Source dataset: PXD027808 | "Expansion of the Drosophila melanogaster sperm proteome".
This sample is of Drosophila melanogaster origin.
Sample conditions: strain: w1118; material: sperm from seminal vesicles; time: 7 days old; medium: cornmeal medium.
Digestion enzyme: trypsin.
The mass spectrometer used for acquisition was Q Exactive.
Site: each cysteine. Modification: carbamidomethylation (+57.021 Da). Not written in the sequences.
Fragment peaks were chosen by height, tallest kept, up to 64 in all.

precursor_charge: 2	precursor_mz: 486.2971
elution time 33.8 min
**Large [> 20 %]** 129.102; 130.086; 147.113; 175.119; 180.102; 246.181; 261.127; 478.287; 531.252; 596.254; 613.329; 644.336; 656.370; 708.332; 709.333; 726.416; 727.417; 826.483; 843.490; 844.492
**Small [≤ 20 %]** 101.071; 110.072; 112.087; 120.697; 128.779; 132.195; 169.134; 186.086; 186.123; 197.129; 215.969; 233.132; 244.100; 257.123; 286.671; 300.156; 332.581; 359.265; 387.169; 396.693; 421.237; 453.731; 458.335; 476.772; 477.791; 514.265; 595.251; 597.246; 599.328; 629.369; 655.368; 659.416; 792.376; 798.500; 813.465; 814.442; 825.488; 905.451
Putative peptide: KGQAEVLVK, probability 99%
Precursor mass error: -1.5 ppm
Intensity explained: 35%
Protein: Male fertility factor kl3 (kl-3, A8Y5B7)
Neutral mass: 970.580 Da
Fragment matches:
  101.07 Q immonium
  129.10 y1-H2O
  130.09 y1-NH3
  147.11 y1
  186.12 b2
  246.18 y2
  257.12 int. GQA
  300.16 int. AEV
  359.27 y3
  458.34 y4
  477.79 parent-NH3++
  514.27 b5
  613.33 b6
  726.42 b7
  825.49 b8
  843.49 y8